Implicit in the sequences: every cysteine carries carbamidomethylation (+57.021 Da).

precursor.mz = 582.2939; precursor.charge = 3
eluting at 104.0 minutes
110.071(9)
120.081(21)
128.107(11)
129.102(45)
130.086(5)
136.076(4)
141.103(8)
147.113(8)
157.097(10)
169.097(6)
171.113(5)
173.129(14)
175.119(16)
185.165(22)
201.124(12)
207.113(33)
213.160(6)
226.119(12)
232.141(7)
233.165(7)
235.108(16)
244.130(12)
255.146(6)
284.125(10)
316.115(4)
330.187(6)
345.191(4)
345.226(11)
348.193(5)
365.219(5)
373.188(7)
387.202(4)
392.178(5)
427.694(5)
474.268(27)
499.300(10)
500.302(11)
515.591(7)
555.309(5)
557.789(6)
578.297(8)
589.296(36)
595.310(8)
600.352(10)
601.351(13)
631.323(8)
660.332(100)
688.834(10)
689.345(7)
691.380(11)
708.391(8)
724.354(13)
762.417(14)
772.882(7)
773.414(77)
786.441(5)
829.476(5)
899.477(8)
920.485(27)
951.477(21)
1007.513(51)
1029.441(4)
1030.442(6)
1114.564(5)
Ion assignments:
147.113 y1 +K
578.297 y5
691.380 y6 +L
762.417 y7 +A
899.477 y8 +H
1114.564 y11 +GSA
557.789 y11(2+)
631.323 y12(2+) +F
688.834 y13(2+) +D
724.354 y14(2+) +A
772.882 y15(2+) +P
515.591 y15(3+)
201.124 b2 +VT
129.102 y1-H2O
130.086 y1-NH3
173.129 a2
110.071 immonium H
120.081 immonium F
Assignment: VTPADFGSAHALGCTIK, probability 0.99
Modifications: only the fixed ones; Chemical formula: C76H121N21O24S; Precursor error: -0.9 ppm; Explained intensity: 24%; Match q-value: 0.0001
Another precursor seems to contribute: GVSFLADEIGR/2 at m/z 582.31, with b2 157.097, y1 175.119, y2 232.141, b3 244.130, y3 345.226, y4 474.268, y5 589.296, y6 660.332, y7 773.414, y8 920.485, y9 1007.513

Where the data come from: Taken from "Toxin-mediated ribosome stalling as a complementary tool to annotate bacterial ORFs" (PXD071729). The biological material was derived from Mycobacterium tuberculosis H37Rv. The enzyme used for digestion was trypsin. Note that the instrument was Orbitrap Eclipse.